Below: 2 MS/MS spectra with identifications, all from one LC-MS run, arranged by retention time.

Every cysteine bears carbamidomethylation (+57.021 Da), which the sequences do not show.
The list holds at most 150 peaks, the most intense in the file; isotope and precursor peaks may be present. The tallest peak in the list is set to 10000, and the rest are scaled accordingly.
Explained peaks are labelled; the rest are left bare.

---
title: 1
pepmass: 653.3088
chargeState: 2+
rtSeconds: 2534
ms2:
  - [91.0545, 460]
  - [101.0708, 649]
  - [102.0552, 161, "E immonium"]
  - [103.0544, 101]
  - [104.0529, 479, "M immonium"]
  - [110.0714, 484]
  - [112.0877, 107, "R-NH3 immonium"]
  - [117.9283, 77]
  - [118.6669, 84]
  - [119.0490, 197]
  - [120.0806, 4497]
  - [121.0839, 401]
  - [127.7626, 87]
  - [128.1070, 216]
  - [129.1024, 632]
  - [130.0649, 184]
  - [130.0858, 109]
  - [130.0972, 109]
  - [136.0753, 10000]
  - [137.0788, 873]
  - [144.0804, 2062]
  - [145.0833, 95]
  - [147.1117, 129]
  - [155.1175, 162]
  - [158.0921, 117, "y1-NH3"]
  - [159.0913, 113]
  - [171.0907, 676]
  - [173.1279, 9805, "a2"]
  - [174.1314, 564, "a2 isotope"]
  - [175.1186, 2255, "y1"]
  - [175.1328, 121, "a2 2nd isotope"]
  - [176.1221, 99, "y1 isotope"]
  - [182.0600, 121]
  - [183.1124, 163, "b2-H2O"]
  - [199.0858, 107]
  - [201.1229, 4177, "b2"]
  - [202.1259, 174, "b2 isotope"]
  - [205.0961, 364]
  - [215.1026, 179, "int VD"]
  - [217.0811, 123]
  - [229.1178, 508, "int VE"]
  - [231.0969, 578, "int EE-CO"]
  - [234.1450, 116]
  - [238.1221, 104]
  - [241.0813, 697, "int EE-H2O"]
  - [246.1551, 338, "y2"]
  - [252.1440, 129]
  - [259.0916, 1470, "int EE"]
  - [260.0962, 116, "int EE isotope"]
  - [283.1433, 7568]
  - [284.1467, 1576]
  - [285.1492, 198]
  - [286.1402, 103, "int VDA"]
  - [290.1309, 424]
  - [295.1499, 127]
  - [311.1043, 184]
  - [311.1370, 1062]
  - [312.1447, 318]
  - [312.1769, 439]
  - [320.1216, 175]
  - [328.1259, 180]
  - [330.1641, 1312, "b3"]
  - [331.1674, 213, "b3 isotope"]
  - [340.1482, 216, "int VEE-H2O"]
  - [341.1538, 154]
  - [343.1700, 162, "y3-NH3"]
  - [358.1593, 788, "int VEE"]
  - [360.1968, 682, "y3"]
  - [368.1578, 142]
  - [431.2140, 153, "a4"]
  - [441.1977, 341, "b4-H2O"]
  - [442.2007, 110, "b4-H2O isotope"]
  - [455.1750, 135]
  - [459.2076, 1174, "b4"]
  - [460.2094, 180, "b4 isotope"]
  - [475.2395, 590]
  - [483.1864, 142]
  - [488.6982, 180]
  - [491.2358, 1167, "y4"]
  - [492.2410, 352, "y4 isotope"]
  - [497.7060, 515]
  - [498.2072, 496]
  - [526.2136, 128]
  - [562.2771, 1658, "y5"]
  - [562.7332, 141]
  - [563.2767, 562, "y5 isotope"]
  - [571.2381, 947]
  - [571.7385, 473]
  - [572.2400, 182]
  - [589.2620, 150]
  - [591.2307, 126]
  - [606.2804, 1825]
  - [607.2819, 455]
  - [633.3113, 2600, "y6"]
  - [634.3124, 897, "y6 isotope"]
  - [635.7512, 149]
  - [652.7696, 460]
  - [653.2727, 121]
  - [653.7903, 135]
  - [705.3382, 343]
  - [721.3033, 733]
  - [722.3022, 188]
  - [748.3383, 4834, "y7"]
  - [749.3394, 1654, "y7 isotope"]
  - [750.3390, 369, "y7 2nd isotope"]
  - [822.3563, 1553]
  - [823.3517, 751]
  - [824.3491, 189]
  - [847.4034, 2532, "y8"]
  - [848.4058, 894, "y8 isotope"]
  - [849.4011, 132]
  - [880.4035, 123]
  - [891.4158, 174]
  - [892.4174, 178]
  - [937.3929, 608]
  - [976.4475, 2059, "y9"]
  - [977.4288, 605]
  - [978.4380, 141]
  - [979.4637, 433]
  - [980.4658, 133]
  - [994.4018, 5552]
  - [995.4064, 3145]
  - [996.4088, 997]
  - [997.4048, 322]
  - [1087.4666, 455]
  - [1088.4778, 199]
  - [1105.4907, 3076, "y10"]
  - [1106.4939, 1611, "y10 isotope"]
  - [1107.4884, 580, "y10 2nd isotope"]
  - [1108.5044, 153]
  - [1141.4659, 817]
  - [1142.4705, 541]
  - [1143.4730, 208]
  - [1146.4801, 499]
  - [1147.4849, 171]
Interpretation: TVEEVDAAMNAR, probability 99%
Molecular formula: C52H88N16O21S; Error: -0.0 ppm; Backbone bonds with an ion: 10 of 11
Probably co-isolated: YFGDTDMYHR, 2+, precursor 652.77. Ions: b2 311.1370, y2 312.1769, b3 368.1578, y3 475.2395, b4 483.1864, y4 606.2804, y5 721.3033, y6 822.3563, y8 994.4018, y9 1141.4659

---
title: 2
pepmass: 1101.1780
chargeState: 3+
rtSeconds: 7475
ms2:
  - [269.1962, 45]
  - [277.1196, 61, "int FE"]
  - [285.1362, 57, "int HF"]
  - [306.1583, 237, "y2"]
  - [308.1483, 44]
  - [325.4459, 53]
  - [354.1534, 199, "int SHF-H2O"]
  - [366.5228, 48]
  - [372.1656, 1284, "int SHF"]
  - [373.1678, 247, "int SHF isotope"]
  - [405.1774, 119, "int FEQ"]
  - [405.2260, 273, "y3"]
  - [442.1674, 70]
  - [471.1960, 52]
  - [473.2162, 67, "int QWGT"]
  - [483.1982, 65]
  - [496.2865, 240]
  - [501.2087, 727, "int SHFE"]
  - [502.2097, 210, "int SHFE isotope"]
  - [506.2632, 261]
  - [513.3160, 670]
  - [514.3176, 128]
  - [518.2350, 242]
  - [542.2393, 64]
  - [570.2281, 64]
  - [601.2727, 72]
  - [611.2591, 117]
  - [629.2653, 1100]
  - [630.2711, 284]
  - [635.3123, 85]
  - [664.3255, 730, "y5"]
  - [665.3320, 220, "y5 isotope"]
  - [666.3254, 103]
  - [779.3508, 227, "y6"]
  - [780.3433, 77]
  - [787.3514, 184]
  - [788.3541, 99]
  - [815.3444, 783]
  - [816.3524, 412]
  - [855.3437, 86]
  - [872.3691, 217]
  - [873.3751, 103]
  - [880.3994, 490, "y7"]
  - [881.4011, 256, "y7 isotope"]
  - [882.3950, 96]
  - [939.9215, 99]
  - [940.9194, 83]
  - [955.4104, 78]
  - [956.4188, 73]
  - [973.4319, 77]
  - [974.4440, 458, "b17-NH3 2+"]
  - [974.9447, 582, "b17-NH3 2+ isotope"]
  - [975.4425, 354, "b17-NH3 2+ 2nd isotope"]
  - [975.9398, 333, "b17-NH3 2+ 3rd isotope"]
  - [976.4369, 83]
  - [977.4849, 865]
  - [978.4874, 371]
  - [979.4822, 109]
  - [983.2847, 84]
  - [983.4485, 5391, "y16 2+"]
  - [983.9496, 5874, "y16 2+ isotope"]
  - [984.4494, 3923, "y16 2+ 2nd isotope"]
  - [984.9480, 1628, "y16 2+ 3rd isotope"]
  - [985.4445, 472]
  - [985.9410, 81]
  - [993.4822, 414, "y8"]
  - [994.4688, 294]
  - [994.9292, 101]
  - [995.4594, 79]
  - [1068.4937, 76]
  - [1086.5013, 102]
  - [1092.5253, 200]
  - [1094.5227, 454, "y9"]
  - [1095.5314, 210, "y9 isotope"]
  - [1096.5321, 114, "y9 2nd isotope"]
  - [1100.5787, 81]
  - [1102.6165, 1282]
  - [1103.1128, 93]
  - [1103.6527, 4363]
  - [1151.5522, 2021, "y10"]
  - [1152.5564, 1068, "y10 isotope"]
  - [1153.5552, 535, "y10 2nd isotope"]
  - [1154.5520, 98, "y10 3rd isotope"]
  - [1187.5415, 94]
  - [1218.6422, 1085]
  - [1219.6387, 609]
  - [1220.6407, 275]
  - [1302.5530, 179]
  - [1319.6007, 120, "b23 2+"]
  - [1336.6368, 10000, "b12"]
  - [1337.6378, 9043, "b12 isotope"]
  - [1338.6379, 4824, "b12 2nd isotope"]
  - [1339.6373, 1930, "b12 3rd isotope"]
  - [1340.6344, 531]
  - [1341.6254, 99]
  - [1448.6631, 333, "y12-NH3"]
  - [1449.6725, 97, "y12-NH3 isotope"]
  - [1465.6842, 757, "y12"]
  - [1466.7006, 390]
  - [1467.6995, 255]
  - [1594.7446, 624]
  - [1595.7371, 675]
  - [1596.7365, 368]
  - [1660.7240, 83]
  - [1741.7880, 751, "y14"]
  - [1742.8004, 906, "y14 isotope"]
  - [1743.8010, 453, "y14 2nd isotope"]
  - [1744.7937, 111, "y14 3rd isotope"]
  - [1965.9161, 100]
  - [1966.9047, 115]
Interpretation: GLSFETTDESLRSHFEQWGTLTDCVVMR, probability 90%
Molecular formula: C142H217N39O48S2; Error: -1.8 ppm; Backbone bonds with an ion: 11 of 27

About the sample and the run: Sample origin: Homo sapiens. Precursors were fragmented using HCD.